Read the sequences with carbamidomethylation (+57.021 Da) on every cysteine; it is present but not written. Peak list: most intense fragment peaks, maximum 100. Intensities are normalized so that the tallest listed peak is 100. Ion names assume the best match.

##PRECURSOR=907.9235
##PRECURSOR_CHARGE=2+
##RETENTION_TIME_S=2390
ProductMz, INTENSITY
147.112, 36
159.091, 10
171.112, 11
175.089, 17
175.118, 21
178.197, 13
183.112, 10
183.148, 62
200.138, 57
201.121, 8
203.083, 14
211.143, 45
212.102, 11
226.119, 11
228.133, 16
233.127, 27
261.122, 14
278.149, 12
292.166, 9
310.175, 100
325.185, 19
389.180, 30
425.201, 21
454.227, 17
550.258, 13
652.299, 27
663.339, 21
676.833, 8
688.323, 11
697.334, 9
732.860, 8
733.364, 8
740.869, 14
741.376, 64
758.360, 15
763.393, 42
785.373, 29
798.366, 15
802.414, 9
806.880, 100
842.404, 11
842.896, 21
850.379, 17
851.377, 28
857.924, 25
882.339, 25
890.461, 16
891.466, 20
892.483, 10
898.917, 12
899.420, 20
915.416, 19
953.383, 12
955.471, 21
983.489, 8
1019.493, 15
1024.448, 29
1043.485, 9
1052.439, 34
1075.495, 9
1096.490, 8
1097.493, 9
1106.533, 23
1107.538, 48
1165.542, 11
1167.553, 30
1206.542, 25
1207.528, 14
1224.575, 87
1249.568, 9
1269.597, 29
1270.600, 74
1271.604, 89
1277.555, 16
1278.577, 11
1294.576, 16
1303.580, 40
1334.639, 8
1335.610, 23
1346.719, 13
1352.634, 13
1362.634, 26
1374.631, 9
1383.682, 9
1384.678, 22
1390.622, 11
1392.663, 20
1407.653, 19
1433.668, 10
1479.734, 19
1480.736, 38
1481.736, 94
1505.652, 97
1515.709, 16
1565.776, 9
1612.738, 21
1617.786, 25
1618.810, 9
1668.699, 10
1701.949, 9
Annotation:
147.11 y1
310.18 y2
425.20 y3
763.39 y7
1167.55 y11
1224.58 y12
1352.63 y13
676.83 y13^2
1515.71 y14
758.36 y14^2
1612.74 y15
806.88 y15^2
842.40 y16^2
203.08 b2
882.34 b8
953.38 b9
1052.44 b10
1206.54 b12
1277.56 b13
1390.62 b14
1505.65 b15
1668.70 b16
292.17 y2-18
1334.64 y13-18
1335.61 y13-17
798.37 y15-17^2
175.09 a2
1024.45 a10
1362.63 a14
898.92 parent-18^2
899.42 parent-17^2
226.12 PGA internal
325.19 AVPG internal
389.18 PYQ internal
454.23 PGALD internal
Peptide: MAPYQGPDAVPGALDYK with a sodium ion in place of a proton (+21.982 Da); the site is not settled 90%
Neutral mass: 1813.832 Da

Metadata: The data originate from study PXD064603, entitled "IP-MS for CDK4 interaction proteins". The sample was sourced from Homo sapiens. Flag immunoprecipitation-mass spectrometry was used to find proteins that interact with CDK4, seeking deubiquitinases that control CDK4 stability. HEK-293T cells were transfected with Flag-tagged CDK4 or an empty Flag vector and the anti-Flag pull-downs were compared. Sample conditions: strain: HEK-293T; material: cells; genotype: Flag-CDK4 overexpression; treatment: anti-Flag immunoprecipitation; time: 48 h after transfection; extract: Flag M2-agarose pull-down, SDS-PAGE. The enzyme used for digestion was trypsin. Mass spectrometer: Orbitrap Fusion Lumos. Fragmentation method: HCD.